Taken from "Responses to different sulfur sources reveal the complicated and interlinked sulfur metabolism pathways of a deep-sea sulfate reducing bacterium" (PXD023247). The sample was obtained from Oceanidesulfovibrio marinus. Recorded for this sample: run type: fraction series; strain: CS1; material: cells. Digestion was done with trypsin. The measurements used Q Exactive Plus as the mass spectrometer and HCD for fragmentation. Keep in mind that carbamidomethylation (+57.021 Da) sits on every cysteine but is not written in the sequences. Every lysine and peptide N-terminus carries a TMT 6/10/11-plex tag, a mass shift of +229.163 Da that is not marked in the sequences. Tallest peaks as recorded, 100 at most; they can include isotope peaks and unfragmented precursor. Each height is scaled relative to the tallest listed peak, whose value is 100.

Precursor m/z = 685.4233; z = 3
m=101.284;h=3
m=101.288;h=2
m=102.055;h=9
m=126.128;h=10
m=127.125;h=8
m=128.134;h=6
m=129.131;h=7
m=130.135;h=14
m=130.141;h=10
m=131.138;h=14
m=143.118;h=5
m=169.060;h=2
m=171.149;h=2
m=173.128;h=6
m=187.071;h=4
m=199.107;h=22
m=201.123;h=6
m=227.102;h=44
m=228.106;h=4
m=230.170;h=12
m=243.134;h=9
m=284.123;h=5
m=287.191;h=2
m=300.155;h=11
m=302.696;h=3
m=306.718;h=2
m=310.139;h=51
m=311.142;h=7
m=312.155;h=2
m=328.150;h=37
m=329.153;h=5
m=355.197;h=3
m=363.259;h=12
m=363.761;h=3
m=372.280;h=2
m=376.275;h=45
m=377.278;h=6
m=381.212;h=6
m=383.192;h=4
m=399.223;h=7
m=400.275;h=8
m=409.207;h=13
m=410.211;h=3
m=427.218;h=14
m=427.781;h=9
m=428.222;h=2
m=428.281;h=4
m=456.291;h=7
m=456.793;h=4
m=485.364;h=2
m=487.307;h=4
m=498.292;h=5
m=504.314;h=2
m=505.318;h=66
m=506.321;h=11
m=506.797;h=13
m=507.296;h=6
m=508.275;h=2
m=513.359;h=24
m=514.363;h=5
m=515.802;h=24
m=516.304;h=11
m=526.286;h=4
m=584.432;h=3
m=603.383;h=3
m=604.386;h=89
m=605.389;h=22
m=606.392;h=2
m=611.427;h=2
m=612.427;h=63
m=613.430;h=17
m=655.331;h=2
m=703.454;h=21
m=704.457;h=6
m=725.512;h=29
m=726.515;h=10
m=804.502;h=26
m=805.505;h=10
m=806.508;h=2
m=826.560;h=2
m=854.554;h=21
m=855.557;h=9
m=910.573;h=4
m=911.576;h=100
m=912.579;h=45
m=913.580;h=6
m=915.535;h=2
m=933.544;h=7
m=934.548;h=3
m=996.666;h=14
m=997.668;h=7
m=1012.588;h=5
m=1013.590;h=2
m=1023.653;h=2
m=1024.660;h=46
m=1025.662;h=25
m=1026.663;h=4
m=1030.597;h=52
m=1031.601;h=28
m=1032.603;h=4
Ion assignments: 376.28 = y1, 505.32 = y2, 604.39 = y3, 302.70 = y3++, 703.45 = y4, 804.50 = y5, 933.54 = y6, 1030.60 = y7, 515.80 = y7++, 287.19 = b1, 400.28 = b2, 513.36 = b3, 612.43 = b4, 725.51 = b5, 854.55 = b6, 911.58 = b7, 1024.66 = b8, 487.31 = y2-H2O, 915.54 = y6-H2O, 1012.59 = y7-H2O, 506.80 = y7-H2O++, 372.28 = a2, 485.36 = a3, 584.43 = a4, 826.56 = a6, 996.67 = a8, 169.06 = internal EG-H2O, 173.13 = internal TV-CO, 187.07 = internal EG, 199.11 = internal PE-CO, 201.12 = internal TV, 227.10 = internal PE, 243.13 = internal LE, 300.16 = internal LEG, 310.14 = internal PET-H2O, 328.15 = internal PET, 399.22 = internal VLEG, 427.22 = internal PETV, 526.29 = internal PETVV, 655.33 = internal PETVVE, 102.06 = imm E, 230.17 = intact tag, 126.13 = tag reporter, 127.13 = tag reporter, 128.13 = tag reporter, 129.13 = tag reporter, 130.14 = tag reporter, 130.14 = tag reporter, 131.14 = tag reporter, 228.11 = internal PE isotope, 311.14 = internal PET-H2O isotope, 329.15 = internal PET isotope, 377.28 = y1 isotope, 428.22 = internal PETV isotope, 506.32 = y2 isotope, 507.30 = y7-H2O++ isotope, 514.36 = b3 isotope, 516.30 = y7++ isotope, 605.39 = y3 isotope, 606.39 = y3 2nd isotope, 613.43 = b4 isotope, 704.46 = y4 isotope, 726.52 = b5 isotope, 805.51 = y5 isotope, 806.51 = y5 2nd isotope, 855.56 = b6 isotope, 912.58 = b7 isotope, 913.58 = b7 2nd isotope, 934.55 = y6 isotope, 997.67 = a8 isotope, 1013.59 = y7-H2O isotope, 1025.66 = b8 isotope, 1026.66 = b8 2nd isotope, 1031.60 = y7 isotope, 1032.60 = y7 2nd isotope
Ranked matches: {"GLLVLEGIPETVVEK": "99%"}
PTMs: only the fixed ones
Formula: C89[13C]8H166N18[15N]2O27
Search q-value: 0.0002
Protein: UPF0597 protein E8L03_07345 (E8L03_07345, A0ABX6NGA8)
Protein's organism: Oceanidesulfovibrio marinus